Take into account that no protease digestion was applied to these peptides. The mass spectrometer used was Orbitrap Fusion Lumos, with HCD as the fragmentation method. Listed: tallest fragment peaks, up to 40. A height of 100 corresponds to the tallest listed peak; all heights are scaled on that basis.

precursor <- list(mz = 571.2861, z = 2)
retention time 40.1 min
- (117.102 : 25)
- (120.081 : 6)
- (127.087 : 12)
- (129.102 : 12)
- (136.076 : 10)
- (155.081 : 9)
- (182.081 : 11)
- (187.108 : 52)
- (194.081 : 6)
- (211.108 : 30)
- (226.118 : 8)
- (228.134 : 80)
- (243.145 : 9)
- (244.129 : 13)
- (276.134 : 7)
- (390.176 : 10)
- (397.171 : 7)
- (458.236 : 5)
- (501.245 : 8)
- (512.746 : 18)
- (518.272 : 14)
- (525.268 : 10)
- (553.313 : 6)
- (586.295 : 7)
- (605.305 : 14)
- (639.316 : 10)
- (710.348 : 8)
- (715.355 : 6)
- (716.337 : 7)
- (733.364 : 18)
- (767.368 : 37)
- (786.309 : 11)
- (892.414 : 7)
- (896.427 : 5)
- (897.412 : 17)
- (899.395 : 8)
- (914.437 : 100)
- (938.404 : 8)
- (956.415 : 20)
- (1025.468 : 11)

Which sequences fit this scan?
  VQFGANKSQY: near certain, 99%

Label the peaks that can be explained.
immonium F (120.08), immonium Y (136.08), y1+ (182.08), b2-NH3+ (211.11), b2+ (228.13), int. NK (243.15), int. QF (276.13), int. FGAN (390.18), y3+ (397.17), int. NKSQ (458.24), y9-H2O++ (512.75), y4+ (525.27), y5+ (639.32), y6+ (710.35), y7+ (767.37), y8-H2O+ (896.43), y8-NH3+ (897.41), y8+ (914.44), y9-NH3+ (1025.47)

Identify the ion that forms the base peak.
The peak at m/z 914.437 is y8+: the last 8 residues (FGANKSQY), charge 1+.

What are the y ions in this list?
y1, y3, y4, y5, y6, y7 and y8.